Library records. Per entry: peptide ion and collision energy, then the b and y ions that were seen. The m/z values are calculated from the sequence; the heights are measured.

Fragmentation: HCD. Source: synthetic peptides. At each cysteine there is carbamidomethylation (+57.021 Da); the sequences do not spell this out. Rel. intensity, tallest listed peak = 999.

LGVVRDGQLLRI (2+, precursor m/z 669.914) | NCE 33
1051.626  30 b10
938.542  30 b9
825.458  30 b8
814.478  40 y7
699.451  70 y6
640.378  70 b6
613.372  999 y11++
604.367  70 b11++
525.351  10 b5
288.203  10 y2
270.181  40 b3
171.113  10 b2

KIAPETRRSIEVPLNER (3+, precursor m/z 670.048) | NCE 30
1056.568  125 y9
940.521  219 y16++
917.513  687 b16++
883.979  562 y15++
856.452  94 y7
852.991  219 b15++
848.460  468 y14++
796.468  125 b7
795.970  125 b14++
735.413  343 y12++
727.410  437 y6
690.902  250 b12++
684.889  31 y11++
641.367  718 b11++
628.341  406 y5
606.838  156 y10++
539.319  94 b5
520.304  62 b9++
476.788  125 b8++
418.204  31 y3
314.674  62 y5++
313.223  187 b3
304.162  62 y2
242.186  156 b2
175.119  999 y1

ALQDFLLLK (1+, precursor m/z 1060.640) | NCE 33
989.603  20 y8
914.535  90 b8
876.519  100 y7
801.451  450 b7
748.460  160 y6
688.366  999 b6
633.433  400 y5
575.282  979 b5
486.365  420 y4
428.214  599 b4
373.281  460 y3
313.187  200 b3
260.197  210 y2
185.128  110 b2
147.113  140 y1

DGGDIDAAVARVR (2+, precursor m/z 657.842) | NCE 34
1140.564  10 b12
1041.496  20 b11
857.495  40 y8
742.468  40 y7
671.431  30 y6
600.328  549 y12++
573.215  20 b6
571.817  30 y11++
543.307  20 y10++
501.326  30 y4
485.793  470 y9++
458.188  30 b5
429.251  60 y8++
371.738  999 y7++
345.104  310 b4
336.219  30 y6++
274.187  40 y2
230.077  100 b3
175.119  170 y1
173.056  60 b2

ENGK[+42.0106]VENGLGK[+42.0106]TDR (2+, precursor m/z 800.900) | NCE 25
1357.707  70 y12
1300.686  50 y11
1210.606  20 b11
1130.580  609 y10
1031.512  999 y9
902.469  410 y8
813.374  20 b7
788.426  380 y7
736.379  20 y13++
731.405  100 y6
699.331  50 b6
679.357  140 y12++
650.846  70 y11++
618.321  430 y5
570.288  140 b5
561.299  70 y4
471.220  220 b4
391.194  270 y3
301.114  30 b3
290.146  110 y2
244.093  20 b2
175.119  60 y1

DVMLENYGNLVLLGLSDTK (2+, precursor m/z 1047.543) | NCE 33
1635.859  70 y15
1506.816  130 y14
1392.773  150 y13
1229.710  500 y12
1172.688  180 y11
1149.525  100 b10
1058.646  150 y10
945.562  360 y9
922.398  30 b8
865.376  130 b7
846.493  699 y8
733.409  529 y7
702.313  20 b6
620.325  999 y6
588.270  90 b5
563.304  140 y5
459.227  140 b4
450.219  350 y4
363.187  110 y3
346.143  709 b3
248.160  260 y2
215.103  539 b2
147.113  70 y1

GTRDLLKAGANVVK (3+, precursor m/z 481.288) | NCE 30
786.483  170 y8
784.468  170 b7
658.388  723 y7
656.373  999 b6
648.375  128 b13++
598.841  383 b12++
587.351  404 y6
549.307  255 b11++
543.289  255 b5
530.330  64 y5
506.829  85 y10++
492.285  64 b10++
459.293  42 y4
430.204  191 b4
428.256  234 b8++
393.745  234 y8++
392.737  64 b7++
246.181  106 y2
147.113  276 y1

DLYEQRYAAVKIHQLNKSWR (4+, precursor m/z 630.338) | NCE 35
1181.654  24 y9
1068.570  129 y8
931.511  188 y7
857.481  24 y14++
803.452  176 y6
801.773  12 y19+++
794.418  12 b13++
775.949  35 y13++
764.078  999 y18+++
740.431  71 y12++
709.724  400 y17+++
704.912  59 y11++
690.368  176 y5
666.710  235 y16+++
655.378  141 y10++
624.023  35 y15+++
591.331  118 y9++
576.325  59 y4
534.789  329 y8++
470.277  12 y11+++
466.259  47 y7++
448.230  106 y3
403.196  12 b6++
392.182  35 b3
361.198  47 y2
229.118  212 b2
175.119  129 y1

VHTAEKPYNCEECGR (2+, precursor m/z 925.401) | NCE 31
1613.668  183 y13
1512.621  133 y12
1441.583  117 y11
1312.541  200 y10
1184.446  999 y9
1087.393  50 y8
926.473  17 b8
924.330  50 y7
875.867  166 y14++
810.287  33 y6
807.338  266 y13++
756.814  50 y12++
666.357  150 b6
656.774  50 y10++
538.262  200 b5
521.214  33 y4
409.219  67 b4
392.171  50 y3
338.182  200 b3
237.135  416 b2